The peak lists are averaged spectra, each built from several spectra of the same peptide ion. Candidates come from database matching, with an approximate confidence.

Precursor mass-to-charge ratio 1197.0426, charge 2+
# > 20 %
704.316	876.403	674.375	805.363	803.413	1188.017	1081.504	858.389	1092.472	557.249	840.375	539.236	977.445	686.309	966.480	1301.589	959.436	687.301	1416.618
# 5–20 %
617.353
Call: EGLEQFTATDGYDYEGGSNVLK
How sure: very high
Modifications: none
Explained intensity: 95%
Cleavages seen: 11 of 21
Stretches of unproven order: E1-Q5, G11-Y12, G17-K22
Annotated peaks:
- 617.353: y_6
- 674.375: y_7
- 803.413: y_8
- 966.480: y_9
- 1081.504: y_10
- 1301.589: y_12
- 1416.618: y_13
- 557.249: b_5
- 704.316: b_6
- 805.363: b_7
- 876.403: b_8
- 977.445: b_9
- 1092.472: b_10
- 539.236: b_5-H2O
- 686.309: b_6-H2O
- 858.389: b_8-H2O
- 959.436: b_9-H2O
- 1188.017: precursor-H2O++
- 687.301: b_6-H2O isotope

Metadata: The sample was prepared from Zea mays. Fragmentation | CID.